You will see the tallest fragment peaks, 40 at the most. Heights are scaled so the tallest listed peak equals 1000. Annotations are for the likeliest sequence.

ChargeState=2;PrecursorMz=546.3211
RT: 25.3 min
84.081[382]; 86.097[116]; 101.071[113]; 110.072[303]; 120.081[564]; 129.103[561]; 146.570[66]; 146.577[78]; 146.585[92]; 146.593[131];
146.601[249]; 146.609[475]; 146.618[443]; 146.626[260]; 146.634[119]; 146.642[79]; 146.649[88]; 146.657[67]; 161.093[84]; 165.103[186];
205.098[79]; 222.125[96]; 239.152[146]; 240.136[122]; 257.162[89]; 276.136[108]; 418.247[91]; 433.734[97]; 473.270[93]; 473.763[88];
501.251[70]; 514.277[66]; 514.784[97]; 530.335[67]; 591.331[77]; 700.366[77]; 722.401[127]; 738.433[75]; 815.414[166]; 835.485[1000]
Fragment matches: y4 (530.335); y6 (738.433); y7 (835.485); y7^2 (418.247); b2 (257.162); y8-18^2 (473.270); y8-17^2 (473.763); b2-18 (239.152); b2-17 (240.136); immonium K-17 (84.081); immonium L/I (86.097); immonium Q (101.071); immonium H (110.072)
Matches: {"KQPAHLERL": "90%"}
Molecular formula: C48H82N16O13 | Calculated mass: 1090.6247 Da | Intensity explained: 37% | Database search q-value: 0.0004 | Protein match: BBSome complex member BBS7 (BBS7, Q8IWZ6) | Position in protein: 662-670 | Precursor neutral mass: 1090.628 Da | Residues the ladder does not order: K1-Q2, A4-H5, L6-L9

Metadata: The origin of the sample is Homo sapiens. Experimental condition: run type: fraction series; strain: SK-N-MC expressing HLA-A*02:01; material: cells; health: Ewing sarcoma; treatment: interferon gamma; dose: 100 IU/mL; time: 24 h; extract: HLA class I peptides (bb7.2 immunoprecipitation); fraction: 4. These peptides were analyzed without prior protease digestion. Recorded with HCD fragmentation (instrument: Orbitrap Fusion).